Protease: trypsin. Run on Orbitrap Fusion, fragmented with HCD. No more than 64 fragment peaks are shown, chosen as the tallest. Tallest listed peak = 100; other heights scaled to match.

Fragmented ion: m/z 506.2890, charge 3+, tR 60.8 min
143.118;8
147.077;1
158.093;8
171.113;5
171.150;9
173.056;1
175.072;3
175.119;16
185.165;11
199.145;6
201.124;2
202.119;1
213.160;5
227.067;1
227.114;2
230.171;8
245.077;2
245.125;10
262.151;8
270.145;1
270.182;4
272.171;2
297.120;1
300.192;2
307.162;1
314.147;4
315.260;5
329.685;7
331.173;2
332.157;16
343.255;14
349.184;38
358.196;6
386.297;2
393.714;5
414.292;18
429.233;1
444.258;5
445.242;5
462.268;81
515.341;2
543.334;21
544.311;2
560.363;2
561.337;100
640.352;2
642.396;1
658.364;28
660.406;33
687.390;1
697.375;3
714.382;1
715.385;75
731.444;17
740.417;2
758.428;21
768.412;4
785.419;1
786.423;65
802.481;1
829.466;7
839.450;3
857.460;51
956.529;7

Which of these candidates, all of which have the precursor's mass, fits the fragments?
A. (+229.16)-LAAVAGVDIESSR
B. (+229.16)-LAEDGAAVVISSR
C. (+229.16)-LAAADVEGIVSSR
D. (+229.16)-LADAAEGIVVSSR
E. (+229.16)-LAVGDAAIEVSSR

Pick B, (+229.16)-LAEDGAAVVISSR. The counts of b and y ions that match are 5 for A, 16 for B, 7 for C, 7 for D and 5 for E.

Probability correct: 0.99
Fragment ions: {"561.337": "y5", "462.268": "y4", "715.385": "b5", "786.423": "b6", "857.460": "b7", "349.184": "y3", "660.406": "y6", "658.364": "b4", "758.428": "a6", "543.334": "b3", "414.292": "b2", "731.444": "y7", "175.119": "y1", "332.157": "y3-NH3", "343.255": "b1", "185.165": "VI-CO internal", "245.125": "y2-NH3", "171.150": "VV-CO internal", "143.118": "AV-CO internal", "158.093": "y1-NH3", "262.151": "y2", "230.171": "tag ion", "956.529": "b8", "829.466": "a7", "199.145": "VV internal", "445.242": "y4-NH3", "171.113": "AV internal", "444.258": "y4-H2O", "213.160": "VI internal", "315.260": "a1", "270.182": "AVV internal", "768.412": "b6-H2O", "697.375": "b5-H2O", "839.450": "b7-H2O", "175.072": "SS internal", "515.341": "a3", "544.311": "y5-NH3", "331.173": "y3-H2O", "201.124": "IS internal", "245.077": "ED internal", "386.297": "a2", "300.192": "VIS internal", "640.352": "b4-H2O", "642.396": "y6-H2O", "227.067": "ED-H2O internal", "687.390": "a5", "147.077": "SS-CO internal", "173.056": "DG internal", "802.481": "y8"}